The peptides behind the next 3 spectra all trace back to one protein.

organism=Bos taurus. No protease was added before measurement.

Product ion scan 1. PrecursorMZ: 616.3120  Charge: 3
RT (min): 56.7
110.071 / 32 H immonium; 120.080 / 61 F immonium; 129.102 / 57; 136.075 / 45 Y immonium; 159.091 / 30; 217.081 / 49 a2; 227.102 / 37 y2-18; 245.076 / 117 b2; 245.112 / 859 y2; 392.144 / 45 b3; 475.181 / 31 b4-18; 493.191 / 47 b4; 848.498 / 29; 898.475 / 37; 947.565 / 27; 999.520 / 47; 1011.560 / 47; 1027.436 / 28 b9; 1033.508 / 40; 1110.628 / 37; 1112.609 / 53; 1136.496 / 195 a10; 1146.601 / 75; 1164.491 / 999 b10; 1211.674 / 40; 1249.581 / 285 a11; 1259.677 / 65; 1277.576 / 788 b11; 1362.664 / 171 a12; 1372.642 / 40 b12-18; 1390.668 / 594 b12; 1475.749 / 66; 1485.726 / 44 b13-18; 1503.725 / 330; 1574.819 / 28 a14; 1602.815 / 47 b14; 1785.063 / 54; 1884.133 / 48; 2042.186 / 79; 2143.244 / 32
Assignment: DEFTYEKGGHIILVPE (0.99)

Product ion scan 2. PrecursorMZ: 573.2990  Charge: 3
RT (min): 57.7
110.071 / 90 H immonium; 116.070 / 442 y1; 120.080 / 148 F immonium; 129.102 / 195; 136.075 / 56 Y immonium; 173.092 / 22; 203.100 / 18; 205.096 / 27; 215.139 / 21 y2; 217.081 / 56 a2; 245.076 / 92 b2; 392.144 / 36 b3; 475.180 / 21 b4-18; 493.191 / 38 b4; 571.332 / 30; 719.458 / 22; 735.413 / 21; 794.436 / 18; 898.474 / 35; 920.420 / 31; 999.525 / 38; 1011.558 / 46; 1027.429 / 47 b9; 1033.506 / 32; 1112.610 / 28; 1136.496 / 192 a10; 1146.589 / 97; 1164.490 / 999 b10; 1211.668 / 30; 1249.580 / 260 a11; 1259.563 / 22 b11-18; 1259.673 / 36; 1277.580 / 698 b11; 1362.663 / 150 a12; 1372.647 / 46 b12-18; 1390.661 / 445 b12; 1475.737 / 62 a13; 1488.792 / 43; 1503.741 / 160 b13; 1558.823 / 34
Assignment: DEFTYEKGGHIILVP (0.99)

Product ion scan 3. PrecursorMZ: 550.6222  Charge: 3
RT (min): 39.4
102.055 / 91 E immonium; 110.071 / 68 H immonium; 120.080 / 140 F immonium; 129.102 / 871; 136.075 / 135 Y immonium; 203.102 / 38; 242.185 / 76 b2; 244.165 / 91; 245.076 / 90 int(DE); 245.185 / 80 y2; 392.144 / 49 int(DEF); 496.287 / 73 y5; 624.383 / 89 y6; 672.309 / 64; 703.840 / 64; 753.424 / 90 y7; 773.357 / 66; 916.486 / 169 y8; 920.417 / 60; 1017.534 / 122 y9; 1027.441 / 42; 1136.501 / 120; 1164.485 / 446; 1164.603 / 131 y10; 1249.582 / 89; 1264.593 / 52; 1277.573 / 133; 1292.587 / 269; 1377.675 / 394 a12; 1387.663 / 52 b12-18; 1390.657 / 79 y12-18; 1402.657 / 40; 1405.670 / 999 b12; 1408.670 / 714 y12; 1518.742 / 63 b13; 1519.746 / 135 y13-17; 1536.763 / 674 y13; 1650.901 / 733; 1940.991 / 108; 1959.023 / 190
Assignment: LKDEFTYEKGGHII (0.99)

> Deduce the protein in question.
E3 ubiquitin-protein ligase RNF13 (RNF13, Q0VD51).

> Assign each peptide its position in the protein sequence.
LKDEFTYEKGGHII (158-171), DEFTYEKGGHIILVP (160-174), DEFTYEKGGHIILVPE (160-175).

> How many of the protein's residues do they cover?
18 of 380 residues covered (5%).